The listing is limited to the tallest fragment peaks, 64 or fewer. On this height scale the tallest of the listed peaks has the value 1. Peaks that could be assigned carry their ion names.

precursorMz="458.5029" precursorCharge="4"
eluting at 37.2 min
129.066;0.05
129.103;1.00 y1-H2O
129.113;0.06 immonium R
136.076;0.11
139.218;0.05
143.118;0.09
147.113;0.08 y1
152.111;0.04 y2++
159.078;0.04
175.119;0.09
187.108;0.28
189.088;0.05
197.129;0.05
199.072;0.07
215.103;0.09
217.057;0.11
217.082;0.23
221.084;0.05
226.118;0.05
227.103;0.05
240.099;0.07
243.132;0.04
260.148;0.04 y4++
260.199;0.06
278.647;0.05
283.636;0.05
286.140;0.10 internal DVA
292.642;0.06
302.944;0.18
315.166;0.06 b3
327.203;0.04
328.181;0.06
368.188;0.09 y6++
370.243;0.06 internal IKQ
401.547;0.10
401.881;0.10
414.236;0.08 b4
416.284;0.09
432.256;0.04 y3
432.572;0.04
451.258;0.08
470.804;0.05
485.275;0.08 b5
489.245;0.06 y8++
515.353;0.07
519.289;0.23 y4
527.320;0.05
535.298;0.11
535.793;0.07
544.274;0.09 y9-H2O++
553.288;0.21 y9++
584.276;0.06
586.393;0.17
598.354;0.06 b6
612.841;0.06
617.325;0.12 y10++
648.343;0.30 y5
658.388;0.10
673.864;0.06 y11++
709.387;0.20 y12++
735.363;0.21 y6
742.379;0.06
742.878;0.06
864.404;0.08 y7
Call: AKDVAIKQIESESERK, probability 99%
Modifications: none | Formula: C77H135N23O28 | Error: -1.2 ppm | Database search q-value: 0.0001 | From protein: Mitogen-activated protein kinase kinase kinase 7 (MAP3K7, O43318) | Species: Homo sapiens | Residues whose order the peaks leave open: A1-D3

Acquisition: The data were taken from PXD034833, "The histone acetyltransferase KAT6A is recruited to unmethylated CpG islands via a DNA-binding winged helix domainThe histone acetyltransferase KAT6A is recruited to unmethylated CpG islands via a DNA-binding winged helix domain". Source species: Homo sapiens. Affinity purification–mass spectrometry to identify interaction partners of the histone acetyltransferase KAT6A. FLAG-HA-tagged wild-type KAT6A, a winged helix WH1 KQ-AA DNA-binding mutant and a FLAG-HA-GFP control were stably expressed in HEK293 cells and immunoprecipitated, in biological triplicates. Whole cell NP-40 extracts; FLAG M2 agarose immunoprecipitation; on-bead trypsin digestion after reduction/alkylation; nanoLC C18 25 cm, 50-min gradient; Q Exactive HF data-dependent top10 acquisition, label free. Experimental condition: strain: HEK293; material: cells; extract: FLAG immunoprecipitation. Digestion was done with trypsin. How were the spectra acquired? On Q Exactive HF, using HCD.